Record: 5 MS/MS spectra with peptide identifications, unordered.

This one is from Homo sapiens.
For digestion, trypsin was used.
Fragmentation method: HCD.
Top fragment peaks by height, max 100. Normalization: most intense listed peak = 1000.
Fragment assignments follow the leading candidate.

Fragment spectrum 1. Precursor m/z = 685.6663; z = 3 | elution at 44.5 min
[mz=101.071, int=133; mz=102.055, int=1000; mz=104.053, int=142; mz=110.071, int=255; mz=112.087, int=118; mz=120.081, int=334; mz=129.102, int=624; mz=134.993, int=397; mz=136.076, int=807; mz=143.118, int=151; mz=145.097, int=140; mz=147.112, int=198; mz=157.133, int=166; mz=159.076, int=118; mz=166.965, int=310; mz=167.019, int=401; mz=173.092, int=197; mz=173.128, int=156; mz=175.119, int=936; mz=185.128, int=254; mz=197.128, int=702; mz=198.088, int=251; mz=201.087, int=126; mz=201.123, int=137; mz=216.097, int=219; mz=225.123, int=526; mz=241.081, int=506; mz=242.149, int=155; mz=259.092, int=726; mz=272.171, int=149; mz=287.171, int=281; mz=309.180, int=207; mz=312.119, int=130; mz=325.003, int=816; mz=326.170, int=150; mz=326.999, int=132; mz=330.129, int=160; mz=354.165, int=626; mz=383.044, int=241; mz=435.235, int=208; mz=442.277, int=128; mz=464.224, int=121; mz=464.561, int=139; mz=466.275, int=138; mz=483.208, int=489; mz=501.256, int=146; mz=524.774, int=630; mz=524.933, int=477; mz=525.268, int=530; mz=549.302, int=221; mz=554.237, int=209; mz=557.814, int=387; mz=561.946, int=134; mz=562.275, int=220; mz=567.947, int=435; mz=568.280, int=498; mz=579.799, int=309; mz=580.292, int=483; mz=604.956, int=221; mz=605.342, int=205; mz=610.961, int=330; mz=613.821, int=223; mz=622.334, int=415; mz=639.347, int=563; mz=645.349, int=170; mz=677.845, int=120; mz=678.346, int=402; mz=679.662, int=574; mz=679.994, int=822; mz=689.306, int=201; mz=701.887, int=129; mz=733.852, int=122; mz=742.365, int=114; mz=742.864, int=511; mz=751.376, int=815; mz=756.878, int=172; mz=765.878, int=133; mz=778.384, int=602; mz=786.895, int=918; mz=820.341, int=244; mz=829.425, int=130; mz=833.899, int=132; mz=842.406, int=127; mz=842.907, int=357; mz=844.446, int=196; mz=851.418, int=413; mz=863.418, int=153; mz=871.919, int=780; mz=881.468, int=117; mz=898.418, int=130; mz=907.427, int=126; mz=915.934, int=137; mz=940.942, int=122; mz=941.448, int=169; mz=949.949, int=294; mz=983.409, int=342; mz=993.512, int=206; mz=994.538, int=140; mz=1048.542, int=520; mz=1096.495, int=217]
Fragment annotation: 175.119 y1 +R, 557.814 y9^2, 622.334 y10^2 +E, 751.376 y12^2 +EE, 786.895 y13^2 +A, 851.418 y14^2 +E, 567.947 y14^3, 915.934 y15^2 +E, 610.961 y15^3, 225.123 b2 +[Gln->pyro-Glu]-QL, 354.165 b3 +E, 483.208 b4 +E, 940.942 b16^2, 549.302 y9-NH3^2, 613.821 y10-NH3^2, 677.845 y11-H2O^2, 678.346 y11-NH3^2, 742.365 y12-H2O^2, 742.864 y12-NH3^2, 778.384 y13-NH3^2, 842.406 y14-H2O^2, 842.907 y14-NH3^2, 907.427 y15-NH3^2, 197.128 a2, 326.170 a3, 679.662 p-H2O^3, 679.994 p-NH3^3, 312.119 int(EEA-H2O), 330.129 int(EEA), 101.071 imm. Q, 102.055 imm. E, 112.087 imm. R-NH3, 568.280 y14^3 13C, 941.448 b16^2 13C
Proposed peptide: [Gln->pyro-Glu]-QLEEAEEESQRINANRR
Match confidence: 0.90
Formula: C82H135N29O33
Error: -0.3 ppm
Backbone bonds with an ion: 7 of 16
Protein: Myosin-11 (MYH11, P35749)
Position in protein: 1885-1901
Order taken from the database: Q1-L2, S9-R16

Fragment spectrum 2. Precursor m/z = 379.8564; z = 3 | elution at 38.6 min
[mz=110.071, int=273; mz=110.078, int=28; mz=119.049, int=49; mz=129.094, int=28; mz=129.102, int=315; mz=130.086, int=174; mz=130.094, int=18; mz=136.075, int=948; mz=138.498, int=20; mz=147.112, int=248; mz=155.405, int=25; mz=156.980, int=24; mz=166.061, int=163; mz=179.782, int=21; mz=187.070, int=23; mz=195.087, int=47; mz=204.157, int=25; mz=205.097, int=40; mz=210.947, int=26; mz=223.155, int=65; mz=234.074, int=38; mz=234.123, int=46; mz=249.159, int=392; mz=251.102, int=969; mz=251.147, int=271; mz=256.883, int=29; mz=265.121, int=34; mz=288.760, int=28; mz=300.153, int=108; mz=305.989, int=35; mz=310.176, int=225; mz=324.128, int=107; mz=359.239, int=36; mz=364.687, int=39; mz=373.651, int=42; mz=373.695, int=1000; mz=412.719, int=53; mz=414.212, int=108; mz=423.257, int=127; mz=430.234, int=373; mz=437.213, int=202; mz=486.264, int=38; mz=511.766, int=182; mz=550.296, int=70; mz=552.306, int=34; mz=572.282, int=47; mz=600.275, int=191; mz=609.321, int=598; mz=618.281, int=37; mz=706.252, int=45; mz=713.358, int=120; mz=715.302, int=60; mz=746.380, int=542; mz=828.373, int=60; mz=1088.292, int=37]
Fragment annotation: 147.112 y1 +K, 310.176 y2 +Y, 423.257 y3 +L, 552.306 y4 +E, 609.321 y5 +G, 746.380 y6 +H, 373.695 y6^2, 430.234 y7^2 +I, 511.766 y8^2 +Y, 265.121 b4^2, 715.302 b6 +GE, 828.373 b7 +L, 129.102 y1-H2O, 130.086 y1-NH3, 364.687 y6-H2O^2, 251.102 a2, 187.070 int(GE), 195.087 int(HG), 223.155 int(IH-CO), 251.147 int(IH), 300.153 int(GEL), 324.128 int(HGE), 414.212 int(YIH), 437.213 int(IHGE), 110.071 imm. H, 136.075 imm. Y
Proposed peptide: N[Deamidated]YIHGELYK
Match confidence: 0.99
Formula: C53H76N12O16
Error: -2.5 ppm
Backbone bonds with an ion: 8 of 8
Protein: Cell surface A33 antigen (GPA33, Q99795)
Position in protein: 78-86
Order taken from the database: none

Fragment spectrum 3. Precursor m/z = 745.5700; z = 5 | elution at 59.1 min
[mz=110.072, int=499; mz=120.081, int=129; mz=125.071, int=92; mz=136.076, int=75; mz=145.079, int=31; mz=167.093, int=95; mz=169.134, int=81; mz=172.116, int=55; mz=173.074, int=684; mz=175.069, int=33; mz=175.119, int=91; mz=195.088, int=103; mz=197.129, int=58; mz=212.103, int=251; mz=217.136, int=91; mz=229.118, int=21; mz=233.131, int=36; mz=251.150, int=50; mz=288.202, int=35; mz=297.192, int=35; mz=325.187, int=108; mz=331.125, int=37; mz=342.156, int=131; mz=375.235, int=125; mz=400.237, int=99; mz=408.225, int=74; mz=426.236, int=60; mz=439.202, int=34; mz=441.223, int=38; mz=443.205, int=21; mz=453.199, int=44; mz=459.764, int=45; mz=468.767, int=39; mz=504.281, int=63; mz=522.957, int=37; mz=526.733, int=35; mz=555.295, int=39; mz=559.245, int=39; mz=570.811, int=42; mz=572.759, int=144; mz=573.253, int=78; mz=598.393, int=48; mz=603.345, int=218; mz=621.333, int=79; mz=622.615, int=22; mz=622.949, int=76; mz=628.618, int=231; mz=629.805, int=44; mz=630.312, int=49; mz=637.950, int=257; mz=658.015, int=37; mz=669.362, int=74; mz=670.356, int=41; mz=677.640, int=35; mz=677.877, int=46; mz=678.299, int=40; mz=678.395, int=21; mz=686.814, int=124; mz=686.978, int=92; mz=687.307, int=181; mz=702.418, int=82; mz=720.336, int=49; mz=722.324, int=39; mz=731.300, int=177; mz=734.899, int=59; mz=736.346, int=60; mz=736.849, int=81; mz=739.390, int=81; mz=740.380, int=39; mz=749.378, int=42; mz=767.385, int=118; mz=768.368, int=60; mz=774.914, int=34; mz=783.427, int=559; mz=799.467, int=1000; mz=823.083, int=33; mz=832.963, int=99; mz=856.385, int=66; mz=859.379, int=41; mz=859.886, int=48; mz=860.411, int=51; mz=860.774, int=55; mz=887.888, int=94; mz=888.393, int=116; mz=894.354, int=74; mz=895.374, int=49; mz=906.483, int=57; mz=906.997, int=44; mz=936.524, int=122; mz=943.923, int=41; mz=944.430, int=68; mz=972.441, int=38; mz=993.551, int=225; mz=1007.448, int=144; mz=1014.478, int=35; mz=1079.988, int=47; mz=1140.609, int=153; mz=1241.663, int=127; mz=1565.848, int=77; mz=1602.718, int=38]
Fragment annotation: 175.119 y1 +R, 288.202 y2 +L, 375.235 y3 +S, 504.281 y4 +E, 603.345 y5 +V, 702.418 y6 +V, 799.467 y7 +P, 400.237 y7^2, 936.524 y8 +H, 468.767 y8^2, 993.551 y9 +G, 1140.609 y10 +F, 570.811 y10^2, 1241.663 y11 +T, 621.333 y11^2, 677.877 y12^2 +I, 734.899 y13^2 +N, 1565.848 y14 +P, 783.427 y14^2, 832.963 y15^2 +V, 906.483 y16^2 +F, 669.362 y18^3 +GH, 573.253 b10^2, 629.805 b11^2 +L, 687.307 b12^2 +D, 736.849 b13^2 +V, 859.886 b15^2 +MD, 888.393 b16^2 +G, 1079.988 b19^2 +HFV, 720.336 b19^3, 459.764 y8-H2O^2, 774.914 y14-NH3^2, 678.299 b12-H2O^2, 167.093 int(GH-CO), 169.134 int(VP-CO), 195.088 int(GH), 197.129 int(VP), 212.103 int(PN), 229.118 int(LD), 251.150 int(LH), 325.187 int(PNI), 331.125 int(DSGA), 342.156 int(GHF), 426.236 int(PNIT), 441.223 int(GHFV), 443.205 int(TFGH), 110.072 imm. H, 120.081 imm. F, 136.076 imm. Y, 630.312 b11^2 13C
Proposed peptide: [Acetyl]-MLDSGADYLHLDVMDGHFVPNITFGHPVVESLR
Match confidence: 0.90
Formula: C167H251N43O50S2
Error: +7.4 ppm
Backbone bonds with an ion: 22 of 32
Order taken from the database: M1-H10, M14-D15

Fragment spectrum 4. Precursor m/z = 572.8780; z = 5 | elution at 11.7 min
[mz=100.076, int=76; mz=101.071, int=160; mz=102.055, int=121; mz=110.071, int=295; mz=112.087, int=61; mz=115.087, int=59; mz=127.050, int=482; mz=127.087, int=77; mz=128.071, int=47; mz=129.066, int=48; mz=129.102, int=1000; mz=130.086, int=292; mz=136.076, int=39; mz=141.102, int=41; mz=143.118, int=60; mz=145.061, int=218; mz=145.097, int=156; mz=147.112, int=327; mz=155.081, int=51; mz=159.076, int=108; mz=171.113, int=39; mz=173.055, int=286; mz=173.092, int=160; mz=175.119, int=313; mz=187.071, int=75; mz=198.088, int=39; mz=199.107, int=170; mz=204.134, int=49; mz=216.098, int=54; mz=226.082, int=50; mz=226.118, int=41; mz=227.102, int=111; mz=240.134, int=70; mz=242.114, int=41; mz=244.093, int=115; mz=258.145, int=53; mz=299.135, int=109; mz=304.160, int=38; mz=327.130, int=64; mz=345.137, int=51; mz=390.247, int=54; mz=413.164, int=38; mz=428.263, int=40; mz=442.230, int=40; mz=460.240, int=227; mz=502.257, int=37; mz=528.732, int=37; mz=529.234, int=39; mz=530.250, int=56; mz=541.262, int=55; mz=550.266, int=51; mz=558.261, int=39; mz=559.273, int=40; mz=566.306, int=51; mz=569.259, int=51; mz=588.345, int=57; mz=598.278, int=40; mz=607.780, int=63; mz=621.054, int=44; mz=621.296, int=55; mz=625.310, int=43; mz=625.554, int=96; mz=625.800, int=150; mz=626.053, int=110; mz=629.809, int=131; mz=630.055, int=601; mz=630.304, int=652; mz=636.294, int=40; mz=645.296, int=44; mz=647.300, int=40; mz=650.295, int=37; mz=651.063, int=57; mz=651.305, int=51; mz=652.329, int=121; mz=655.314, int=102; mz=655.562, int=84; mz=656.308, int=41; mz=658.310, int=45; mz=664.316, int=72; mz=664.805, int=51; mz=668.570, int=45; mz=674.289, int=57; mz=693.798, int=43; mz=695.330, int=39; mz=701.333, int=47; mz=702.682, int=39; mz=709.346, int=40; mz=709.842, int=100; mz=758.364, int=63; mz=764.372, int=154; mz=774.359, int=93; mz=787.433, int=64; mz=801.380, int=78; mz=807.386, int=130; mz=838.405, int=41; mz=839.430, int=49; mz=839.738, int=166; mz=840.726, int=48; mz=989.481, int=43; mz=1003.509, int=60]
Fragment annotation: 147.112 y1 +K, 460.240 y4 +PSE, 588.345 y5 +K, 787.433 y7 +AQ, 1003.509 y9 +SE, 502.257 y9^2, 566.306 y10^2 +K, 652.329 y12^2 +GD, 709.346 y13^2 +N, 173.055 b2 +GD, 244.093 b3 +A, 345.137 b4 +T, 529.234 b11^2, 129.102 y1-H2O, 130.086 y1-NH3, 258.145 y2-H2O, 173.092 y3-H2O^2, 442.230 y4-H2O, 226.082 b3-H2O, 327.130 b4-H2O, 145.061 a2, 216.098 a3, 413.164 int(PEGE), 541.262 int(PEGEK), 101.071 imm. Q, 102.055 imm. E
Proposed peptide: GDATPEGEKATEKENGDKSEAQKPSEK
Match confidence: 0.90
Formula: C116H190N34O50
Error: +5.8 ppm
Backbone bonds with an ion: 12 of 26
Protein: Hypoxia up-regulated protein 1 (HYOU1, Q9Y4L1)
Position in protein: 643-669
Order taken from the database: G1-D2, P5-T11, E12-E14, G16-D17, S19-E20, A21-Q22, P24-E26

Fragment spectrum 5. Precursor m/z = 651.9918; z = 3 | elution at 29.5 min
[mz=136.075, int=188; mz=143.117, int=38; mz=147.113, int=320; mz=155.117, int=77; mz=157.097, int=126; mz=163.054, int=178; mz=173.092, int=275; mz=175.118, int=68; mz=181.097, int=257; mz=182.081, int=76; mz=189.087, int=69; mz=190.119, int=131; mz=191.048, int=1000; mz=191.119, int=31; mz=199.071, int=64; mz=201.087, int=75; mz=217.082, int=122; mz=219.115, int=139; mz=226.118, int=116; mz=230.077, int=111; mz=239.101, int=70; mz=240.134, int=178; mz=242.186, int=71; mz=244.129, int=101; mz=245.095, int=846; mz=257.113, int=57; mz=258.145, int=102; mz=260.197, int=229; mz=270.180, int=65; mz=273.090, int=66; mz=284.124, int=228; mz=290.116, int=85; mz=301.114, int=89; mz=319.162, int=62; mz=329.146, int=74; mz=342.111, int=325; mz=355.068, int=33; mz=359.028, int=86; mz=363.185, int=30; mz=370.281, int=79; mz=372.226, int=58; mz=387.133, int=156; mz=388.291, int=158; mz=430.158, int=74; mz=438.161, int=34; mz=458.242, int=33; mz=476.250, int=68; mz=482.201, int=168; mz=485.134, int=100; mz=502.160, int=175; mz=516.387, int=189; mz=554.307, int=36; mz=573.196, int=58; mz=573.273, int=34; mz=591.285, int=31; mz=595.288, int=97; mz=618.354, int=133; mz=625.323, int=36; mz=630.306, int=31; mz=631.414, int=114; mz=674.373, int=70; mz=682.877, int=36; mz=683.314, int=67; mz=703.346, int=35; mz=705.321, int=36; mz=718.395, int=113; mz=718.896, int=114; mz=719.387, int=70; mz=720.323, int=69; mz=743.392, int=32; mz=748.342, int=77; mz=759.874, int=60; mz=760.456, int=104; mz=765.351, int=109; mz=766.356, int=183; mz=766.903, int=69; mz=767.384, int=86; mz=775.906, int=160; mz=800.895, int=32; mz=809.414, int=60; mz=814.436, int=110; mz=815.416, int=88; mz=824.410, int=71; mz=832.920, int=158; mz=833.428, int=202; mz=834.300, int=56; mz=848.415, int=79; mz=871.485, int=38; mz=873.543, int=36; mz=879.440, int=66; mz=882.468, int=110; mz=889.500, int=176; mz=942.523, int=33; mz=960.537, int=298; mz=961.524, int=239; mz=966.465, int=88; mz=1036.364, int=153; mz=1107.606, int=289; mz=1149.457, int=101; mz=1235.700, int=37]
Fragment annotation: 147.113 y1 +K, 260.197 y2 +L, 388.291 y3 +K, 516.387 y4 +K, 631.414 y5 +D, 760.456 y6 +E, 889.500 y7 +E, 960.537 y8 +A, 1107.606 y9 +F, 554.307 y9^2, 1235.700 y10 +K, 618.354 y10^2, 682.877 y11^2 +E, 718.395 y12^2 +A, 775.906 y13^2 +D, 882.468 y15^2 +VN, 191.048 b1 +[Carbamyl]-M[Oxidation], 290.116 b2 +V, 242.186 y2-H2O, 370.281 y3-H2O, 871.485 y7-H2O, 942.523 y8-H2O, 766.903 y13-H2O^2, 824.410 y14-NH3^2, 226.118 b2-CH4SO, 387.133 b3-NH3, 502.160 b4-NH3, 573.196 b5-NH3, 163.054 a1, 301.114 int(NDA), 329.146 int(VND), 372.226 int(DKK), 430.158 int(NDAE), 476.250 int(AEKF), 718.896 y12^2 13C
Proposed peptide: [Carbamyl]-M[Oxidation]VNDAEKFAEEDKKLK
Match confidence: 0.99
Formula: C83H136N22O30S
Error: +1.1 ppm
Backbone bonds with an ion: 15 of 15
Protein: Endoplasmic reticulum chaperone BiP (HSPA5, P11021)
Position in protein: 541-556
Order taken from the database: none